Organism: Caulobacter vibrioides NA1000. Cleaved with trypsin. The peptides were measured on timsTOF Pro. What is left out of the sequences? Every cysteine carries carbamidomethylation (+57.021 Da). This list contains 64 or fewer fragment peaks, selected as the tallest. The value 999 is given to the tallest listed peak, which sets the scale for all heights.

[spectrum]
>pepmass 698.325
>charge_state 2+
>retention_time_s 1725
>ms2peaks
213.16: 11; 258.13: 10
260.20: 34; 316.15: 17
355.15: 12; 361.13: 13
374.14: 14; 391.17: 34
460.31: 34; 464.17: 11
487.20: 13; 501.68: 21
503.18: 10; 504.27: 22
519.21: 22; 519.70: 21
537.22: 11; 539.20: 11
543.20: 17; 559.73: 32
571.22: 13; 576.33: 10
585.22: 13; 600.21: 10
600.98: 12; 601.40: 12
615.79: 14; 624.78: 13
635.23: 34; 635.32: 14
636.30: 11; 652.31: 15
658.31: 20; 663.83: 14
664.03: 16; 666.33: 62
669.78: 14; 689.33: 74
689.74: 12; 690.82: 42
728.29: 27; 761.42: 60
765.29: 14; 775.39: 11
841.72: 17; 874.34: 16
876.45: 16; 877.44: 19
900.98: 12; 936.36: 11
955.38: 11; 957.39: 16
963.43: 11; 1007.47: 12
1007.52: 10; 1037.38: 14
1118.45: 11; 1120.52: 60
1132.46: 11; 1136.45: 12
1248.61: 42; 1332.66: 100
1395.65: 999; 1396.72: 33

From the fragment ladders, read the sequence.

With a charge of 2+, the precursor at m/z 698.325 amounts to 1394.635 Da as a neutral molecule.

Reading from the C-terminal end, the y series starts at water plus a proton (19.018):
y2 260.20: +241.18 = a gap that fits K + L/I (order open)
y4 460.31: +200.11 = a gap that fits L/I + S, or T + V (order open)
y6 761.42: +301.11 = a gap that fits D + W (order open)
y7 876.45: +115.03 = D
y9 1120.52: +244.07 = a gap that fits D + E, or M(+15.99) + P (order open)
y10 1248.61: +128.09 = K
Last y ion to MH+: 147.03 = M(+15.99)

b ladder (N-terminus first), start = proton (1.007):
b(n) 391.17: +390.16 = a gap (residues unknown)
b(n) 635.23: +244.06 = a gap that fits D + E (order open)
b(n) 1037.38: +402.15 = a gap (residues unknown)
b(n) 1136.45: +99.07 = V
From the final b ion to the full peptide (MH+, water subtracted): 241.18 = a gap that fits K + L/I (order open)

The complement of y 1120.52 lies 115.04 from b 391.17: D
The complement of y 876.45 lies 129.03 from b 391.17: E
The complement of y 460.31 lies 101.04 from b 1037.38: T

These steps get as far as M[Oxidation]KDED[301.11]TV[241.18], leaving the gaps open.

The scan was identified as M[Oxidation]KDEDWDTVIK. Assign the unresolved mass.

- WD: calculated 301.106, observed 301.11
- IK: calculated 241.179, observed 241.18
Whole peptide: calculated 1394.639 Da, measured 1394.635.

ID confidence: 0.99
What each peak is: 258.13 b2-18; 260.20 y2; 316.15 int(DTV); 374.14 b3-17; 391.17 b3; 460.31 y4; 503.18 b4-17; 559.73 b9-18^2+; 635.23 b5; 666.33 prec-64^2+; 689.33 prec-18^2+; 761.42 y6; 876.45 y7; 1037.38 b8; 1118.45 b9-18; 1120.52 y9; 1136.45 b9; 1248.61 y10; 1395.65 prec